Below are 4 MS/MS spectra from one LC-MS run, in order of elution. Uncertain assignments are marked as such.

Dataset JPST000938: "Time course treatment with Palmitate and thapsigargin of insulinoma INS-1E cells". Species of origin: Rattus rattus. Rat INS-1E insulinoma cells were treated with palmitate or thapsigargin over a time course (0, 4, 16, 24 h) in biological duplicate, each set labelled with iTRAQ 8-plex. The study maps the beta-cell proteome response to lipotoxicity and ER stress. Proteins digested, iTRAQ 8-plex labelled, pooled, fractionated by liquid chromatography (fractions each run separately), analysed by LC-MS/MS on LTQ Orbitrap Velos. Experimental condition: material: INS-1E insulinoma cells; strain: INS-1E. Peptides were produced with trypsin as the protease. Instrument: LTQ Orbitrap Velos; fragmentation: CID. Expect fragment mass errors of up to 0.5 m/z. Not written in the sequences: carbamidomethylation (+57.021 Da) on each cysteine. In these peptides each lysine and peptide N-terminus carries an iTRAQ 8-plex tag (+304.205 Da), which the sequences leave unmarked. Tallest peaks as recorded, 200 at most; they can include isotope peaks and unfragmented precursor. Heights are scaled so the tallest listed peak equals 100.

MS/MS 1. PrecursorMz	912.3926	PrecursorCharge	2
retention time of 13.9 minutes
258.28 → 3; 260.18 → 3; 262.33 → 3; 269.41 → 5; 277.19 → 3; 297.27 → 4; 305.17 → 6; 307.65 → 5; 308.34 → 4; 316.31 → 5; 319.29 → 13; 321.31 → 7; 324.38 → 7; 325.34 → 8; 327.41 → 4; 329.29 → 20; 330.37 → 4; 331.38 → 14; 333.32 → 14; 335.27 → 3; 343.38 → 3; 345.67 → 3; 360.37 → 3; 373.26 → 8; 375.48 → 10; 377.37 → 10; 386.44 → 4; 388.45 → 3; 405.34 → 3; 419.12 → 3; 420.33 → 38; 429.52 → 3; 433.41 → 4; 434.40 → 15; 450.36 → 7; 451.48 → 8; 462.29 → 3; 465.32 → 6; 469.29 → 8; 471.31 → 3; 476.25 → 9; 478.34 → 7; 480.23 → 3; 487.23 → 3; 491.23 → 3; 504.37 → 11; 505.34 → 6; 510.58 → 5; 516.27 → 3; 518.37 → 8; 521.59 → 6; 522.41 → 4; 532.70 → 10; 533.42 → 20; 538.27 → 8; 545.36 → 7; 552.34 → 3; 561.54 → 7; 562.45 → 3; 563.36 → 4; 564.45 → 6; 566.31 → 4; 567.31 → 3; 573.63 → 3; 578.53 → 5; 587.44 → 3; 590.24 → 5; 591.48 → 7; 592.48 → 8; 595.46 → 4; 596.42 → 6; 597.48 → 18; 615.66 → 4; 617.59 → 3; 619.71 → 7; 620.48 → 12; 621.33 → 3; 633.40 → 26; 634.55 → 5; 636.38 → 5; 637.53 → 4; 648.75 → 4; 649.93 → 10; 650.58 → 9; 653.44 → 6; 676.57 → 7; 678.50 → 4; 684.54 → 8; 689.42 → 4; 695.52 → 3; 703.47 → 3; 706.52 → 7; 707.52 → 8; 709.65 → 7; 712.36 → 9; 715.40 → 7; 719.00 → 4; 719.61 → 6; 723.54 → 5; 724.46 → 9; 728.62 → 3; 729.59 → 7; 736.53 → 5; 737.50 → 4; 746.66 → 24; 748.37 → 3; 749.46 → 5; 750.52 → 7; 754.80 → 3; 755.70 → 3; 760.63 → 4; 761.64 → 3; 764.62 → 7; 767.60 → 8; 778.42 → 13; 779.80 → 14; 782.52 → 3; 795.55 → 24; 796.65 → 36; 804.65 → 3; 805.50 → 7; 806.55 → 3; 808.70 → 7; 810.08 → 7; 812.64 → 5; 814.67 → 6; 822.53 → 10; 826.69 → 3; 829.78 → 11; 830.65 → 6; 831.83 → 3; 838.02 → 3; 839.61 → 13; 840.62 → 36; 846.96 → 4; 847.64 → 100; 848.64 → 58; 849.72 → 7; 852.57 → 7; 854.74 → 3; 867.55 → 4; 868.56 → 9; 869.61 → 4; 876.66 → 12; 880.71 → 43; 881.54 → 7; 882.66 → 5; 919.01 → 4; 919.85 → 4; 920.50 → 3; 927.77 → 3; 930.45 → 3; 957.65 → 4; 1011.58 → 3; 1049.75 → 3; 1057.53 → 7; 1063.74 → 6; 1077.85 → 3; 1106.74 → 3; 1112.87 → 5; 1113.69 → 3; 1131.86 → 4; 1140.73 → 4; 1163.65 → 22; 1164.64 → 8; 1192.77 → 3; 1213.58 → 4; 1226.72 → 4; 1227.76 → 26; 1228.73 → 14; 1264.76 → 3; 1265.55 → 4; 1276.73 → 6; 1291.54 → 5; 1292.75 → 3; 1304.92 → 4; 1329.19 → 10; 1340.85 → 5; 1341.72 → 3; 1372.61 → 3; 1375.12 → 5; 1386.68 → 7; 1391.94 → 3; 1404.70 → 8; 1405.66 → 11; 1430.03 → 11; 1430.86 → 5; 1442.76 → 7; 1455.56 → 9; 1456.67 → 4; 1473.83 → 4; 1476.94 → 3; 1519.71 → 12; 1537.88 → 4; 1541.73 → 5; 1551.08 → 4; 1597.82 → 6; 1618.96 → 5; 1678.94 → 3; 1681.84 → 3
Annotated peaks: 469.29 -> y3 +MM(diox)R | 597.48 -> y4 +Q | 712.36 -> y5 +D | 1057.53 -> y8 +SEE | 1291.54 -> y10 +SM(ox) | 1404.70 -> y11 +L | 420.33 -> b1 +D | 533.42 -> b2 +L | 620.48 -> b3 +S | 767.60 -> b4 +M(ox) | 1227.76 -> b8 | 1386.68 -> y11-H2O | 749.46 -> b4-H2O | 592.48 -> a3 | 621.33 -> b3 13C | 1228.73 -> b8 13C
Peptide call: DLSM(ox)SEEDQMM(diox)R
Confidence: 0.20
Alternatives: DLSM(ox)SEEDQM(diox)MR, 0.20; none of these, 0.60
Too few site-determining ions to place the modification firmly.

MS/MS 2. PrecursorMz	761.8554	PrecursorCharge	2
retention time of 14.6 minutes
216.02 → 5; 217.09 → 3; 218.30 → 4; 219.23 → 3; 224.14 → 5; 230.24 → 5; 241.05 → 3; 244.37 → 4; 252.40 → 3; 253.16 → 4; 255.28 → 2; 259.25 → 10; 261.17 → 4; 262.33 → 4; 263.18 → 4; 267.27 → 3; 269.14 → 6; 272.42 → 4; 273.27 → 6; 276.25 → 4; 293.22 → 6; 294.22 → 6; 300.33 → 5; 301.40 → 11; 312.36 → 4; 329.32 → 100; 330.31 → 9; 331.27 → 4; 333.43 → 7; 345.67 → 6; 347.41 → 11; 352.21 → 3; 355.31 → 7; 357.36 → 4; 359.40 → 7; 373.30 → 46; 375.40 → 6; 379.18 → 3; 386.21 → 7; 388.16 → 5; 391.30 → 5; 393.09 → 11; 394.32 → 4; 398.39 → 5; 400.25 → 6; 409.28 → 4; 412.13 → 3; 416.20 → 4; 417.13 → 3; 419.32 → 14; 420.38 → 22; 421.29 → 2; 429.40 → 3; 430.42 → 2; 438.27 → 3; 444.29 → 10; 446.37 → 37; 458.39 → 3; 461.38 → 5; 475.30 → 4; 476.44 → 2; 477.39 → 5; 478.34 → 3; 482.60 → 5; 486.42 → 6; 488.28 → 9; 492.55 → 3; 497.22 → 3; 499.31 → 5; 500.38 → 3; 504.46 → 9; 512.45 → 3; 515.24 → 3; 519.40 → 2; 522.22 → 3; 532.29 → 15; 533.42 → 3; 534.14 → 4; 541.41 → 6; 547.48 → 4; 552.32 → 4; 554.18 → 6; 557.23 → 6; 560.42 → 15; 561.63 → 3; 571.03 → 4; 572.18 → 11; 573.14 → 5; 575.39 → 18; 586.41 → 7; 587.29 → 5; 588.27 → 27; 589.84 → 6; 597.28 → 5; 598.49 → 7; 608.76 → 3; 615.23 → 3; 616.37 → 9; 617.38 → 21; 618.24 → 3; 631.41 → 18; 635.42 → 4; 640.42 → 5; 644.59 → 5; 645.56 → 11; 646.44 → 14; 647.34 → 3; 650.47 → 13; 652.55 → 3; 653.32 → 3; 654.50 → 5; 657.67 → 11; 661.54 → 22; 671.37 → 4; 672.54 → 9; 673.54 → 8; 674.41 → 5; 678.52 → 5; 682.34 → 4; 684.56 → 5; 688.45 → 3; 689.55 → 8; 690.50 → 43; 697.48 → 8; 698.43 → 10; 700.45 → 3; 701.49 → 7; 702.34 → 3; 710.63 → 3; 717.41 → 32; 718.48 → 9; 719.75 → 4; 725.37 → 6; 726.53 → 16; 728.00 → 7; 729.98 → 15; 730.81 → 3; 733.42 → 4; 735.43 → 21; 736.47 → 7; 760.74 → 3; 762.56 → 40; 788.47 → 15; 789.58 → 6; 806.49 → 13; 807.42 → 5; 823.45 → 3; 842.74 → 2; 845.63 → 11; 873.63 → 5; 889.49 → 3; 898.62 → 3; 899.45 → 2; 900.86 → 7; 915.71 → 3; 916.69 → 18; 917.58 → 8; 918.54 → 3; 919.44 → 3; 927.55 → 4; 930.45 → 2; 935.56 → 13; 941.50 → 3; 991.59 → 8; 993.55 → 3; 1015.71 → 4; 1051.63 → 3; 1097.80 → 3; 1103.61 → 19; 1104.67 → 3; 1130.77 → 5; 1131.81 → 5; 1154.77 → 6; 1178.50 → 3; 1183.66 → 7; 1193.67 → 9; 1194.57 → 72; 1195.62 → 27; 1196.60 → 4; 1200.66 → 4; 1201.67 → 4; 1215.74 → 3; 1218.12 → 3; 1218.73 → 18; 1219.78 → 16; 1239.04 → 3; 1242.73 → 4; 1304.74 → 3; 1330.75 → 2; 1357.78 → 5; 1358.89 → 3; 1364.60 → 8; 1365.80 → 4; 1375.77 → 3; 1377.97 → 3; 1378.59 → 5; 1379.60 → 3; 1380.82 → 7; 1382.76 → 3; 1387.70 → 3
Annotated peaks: 329.32 -> y3 +GPR | 444.29 -> y4 +D | 735.43 -> y7 +GAY | 806.49 -> y8 +A | 935.56 -> y9 +E | 1103.61 -> y11 +GE(-h2o) | 420.38 -> b1 +D | 477.39 -> b2 +G | 588.27 -> b3 +E(-h2o) | 717.41 -> b4 +E | 788.47 -> b5 +A | 845.63 -> b6 +G | 1194.57 -> b9 +AYD | 560.42 -> a3 | 421.29 -> b1 13C | 718.48 -> b4 13C | 736.47 -> y7 13C | 789.58 -> b5 13C | 807.42 -> y8 13C | 1104.67 -> y11 13C | 1195.62 -> b9 13C
Peptide call: DGE(-h2o)EAGAYDGPR
Confidence: 0.90
Precursor mass error: -2.6 ppm
Backbone bonds with an ion: 8 of 11
Protein: Protein disulfide-isomerase A3 (Pdia3, P11598)

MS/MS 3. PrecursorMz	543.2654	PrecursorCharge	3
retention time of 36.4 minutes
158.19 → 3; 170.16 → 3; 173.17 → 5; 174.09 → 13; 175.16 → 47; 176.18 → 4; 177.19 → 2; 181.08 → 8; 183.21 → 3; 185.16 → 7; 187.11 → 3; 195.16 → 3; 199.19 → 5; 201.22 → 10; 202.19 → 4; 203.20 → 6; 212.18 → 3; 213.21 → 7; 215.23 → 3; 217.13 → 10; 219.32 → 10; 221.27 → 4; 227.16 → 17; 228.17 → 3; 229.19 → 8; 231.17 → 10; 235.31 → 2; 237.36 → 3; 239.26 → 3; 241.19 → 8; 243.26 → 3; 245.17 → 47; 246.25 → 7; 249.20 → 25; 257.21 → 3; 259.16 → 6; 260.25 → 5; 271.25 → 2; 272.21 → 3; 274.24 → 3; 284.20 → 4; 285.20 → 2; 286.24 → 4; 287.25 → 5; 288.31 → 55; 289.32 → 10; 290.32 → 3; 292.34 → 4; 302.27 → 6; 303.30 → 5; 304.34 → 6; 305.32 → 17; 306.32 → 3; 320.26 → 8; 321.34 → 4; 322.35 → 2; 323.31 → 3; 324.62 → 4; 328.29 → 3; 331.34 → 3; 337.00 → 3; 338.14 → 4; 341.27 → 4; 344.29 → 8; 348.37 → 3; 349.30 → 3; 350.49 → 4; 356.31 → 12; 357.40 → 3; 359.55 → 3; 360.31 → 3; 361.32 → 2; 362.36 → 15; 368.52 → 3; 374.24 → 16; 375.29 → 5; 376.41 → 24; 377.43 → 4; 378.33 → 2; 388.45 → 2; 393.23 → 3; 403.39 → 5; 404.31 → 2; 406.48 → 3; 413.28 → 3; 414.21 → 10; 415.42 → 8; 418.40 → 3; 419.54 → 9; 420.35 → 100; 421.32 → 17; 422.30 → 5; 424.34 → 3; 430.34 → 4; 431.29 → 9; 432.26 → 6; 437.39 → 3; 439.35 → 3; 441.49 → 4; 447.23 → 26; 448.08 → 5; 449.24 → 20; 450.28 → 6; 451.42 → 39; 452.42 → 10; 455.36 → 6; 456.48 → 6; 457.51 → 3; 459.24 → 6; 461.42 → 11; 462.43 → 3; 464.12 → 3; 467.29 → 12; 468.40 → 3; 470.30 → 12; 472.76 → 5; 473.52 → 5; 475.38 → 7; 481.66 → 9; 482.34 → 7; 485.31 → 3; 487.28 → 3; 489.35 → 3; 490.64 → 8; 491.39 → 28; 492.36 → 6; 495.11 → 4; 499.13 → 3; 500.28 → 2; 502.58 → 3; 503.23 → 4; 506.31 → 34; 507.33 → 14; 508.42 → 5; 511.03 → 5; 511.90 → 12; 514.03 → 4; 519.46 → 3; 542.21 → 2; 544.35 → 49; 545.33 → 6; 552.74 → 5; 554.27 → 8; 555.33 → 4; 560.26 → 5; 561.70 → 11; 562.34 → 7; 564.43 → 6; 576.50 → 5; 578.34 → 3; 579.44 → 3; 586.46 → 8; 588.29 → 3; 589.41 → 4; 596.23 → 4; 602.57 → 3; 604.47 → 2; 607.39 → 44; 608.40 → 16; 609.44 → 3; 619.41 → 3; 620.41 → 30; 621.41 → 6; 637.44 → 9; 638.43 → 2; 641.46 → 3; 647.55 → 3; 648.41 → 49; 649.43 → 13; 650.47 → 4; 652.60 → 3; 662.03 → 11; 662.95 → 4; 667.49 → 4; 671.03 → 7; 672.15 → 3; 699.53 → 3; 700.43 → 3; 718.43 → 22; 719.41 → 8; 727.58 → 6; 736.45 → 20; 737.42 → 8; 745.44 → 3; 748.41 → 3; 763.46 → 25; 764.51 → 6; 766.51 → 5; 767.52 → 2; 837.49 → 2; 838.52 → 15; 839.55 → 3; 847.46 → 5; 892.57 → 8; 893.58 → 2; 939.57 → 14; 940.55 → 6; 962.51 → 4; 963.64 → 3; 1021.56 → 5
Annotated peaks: 175.16 -> y1 +R | 288.31 -> y2 +I | 506.31 -> y3 +W(diox) | 607.39 -> y4 +T | 736.45 -> y5 +E | 420.35 -> b1 +D | 519.46 -> b2 +V | 648.41 -> b3 +E | 763.46 -> b4 +D | 892.57 -> b5 +E | 1021.56 -> b6 +E | 561.70 -> b7++ +T | 662.03 -> b8-H2O++ | 491.39 -> a2 | 620.41 -> a3 | 718.43 -> b9-H2O++ or y5-H2O | 421.32 -> b1 13C | 507.33 -> y3 13C | 608.40 -> y4 13C | 649.43 -> b3 13C | 737.42 -> y5 13C | 764.51 -> b4 13C | 893.58 -> b5 13C
Peptide call: DVEDEETW(diox)IR
Confidence: 0.85
Alternatives: none of these, 0.15
Precursor mass error: +3.9 ppm
Backbone bonds with an ion: 9 of 9

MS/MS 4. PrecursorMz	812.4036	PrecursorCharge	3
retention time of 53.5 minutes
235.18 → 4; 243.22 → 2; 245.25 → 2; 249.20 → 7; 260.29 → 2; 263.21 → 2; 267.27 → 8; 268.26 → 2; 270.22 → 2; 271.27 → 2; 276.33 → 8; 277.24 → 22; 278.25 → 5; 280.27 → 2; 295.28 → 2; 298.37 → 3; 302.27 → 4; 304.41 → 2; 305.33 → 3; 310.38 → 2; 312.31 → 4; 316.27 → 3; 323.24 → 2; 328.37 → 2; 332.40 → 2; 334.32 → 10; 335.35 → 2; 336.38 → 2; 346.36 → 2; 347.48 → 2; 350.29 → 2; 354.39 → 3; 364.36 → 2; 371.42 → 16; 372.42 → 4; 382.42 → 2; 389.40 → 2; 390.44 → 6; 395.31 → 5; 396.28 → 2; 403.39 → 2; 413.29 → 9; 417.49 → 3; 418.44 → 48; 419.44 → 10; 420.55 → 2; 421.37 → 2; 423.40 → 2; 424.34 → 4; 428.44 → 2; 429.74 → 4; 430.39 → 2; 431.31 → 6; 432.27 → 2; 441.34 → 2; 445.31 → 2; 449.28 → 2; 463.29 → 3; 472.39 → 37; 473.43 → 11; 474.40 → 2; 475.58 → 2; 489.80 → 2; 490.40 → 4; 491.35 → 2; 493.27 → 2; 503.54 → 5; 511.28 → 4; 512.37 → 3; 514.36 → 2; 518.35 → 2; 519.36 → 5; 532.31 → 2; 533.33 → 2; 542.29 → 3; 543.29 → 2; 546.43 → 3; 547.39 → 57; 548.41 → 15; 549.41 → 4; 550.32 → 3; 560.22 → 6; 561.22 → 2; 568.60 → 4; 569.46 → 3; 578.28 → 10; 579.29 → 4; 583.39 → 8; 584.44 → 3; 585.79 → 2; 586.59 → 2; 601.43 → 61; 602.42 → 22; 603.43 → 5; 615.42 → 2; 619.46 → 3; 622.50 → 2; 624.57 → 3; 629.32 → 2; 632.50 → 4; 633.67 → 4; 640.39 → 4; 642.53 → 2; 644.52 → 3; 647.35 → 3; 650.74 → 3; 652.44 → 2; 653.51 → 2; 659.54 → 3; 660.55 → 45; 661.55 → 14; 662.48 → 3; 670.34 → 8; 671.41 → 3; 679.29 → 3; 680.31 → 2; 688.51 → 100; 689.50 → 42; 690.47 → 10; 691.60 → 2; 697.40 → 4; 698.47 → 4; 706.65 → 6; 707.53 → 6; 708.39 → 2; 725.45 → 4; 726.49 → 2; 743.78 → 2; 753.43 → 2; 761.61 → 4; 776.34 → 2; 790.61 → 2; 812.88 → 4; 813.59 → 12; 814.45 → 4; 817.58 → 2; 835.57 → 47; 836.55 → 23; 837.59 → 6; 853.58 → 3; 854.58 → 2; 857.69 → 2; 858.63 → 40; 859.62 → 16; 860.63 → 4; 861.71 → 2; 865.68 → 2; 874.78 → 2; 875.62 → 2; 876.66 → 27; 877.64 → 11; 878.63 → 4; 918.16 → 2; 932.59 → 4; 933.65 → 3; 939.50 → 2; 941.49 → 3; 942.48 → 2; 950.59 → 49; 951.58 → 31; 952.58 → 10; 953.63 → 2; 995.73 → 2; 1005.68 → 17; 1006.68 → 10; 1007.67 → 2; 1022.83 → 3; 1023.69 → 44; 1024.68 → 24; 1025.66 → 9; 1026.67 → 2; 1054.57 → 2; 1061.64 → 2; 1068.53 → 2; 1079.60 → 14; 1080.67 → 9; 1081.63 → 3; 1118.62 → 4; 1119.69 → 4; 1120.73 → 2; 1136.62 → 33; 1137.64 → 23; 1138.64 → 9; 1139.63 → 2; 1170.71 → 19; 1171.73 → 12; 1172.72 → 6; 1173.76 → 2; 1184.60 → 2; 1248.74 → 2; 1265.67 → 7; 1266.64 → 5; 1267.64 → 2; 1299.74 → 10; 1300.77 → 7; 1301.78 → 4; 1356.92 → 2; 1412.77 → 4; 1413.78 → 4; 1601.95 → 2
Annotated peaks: none
Peptide call: no peptide assigned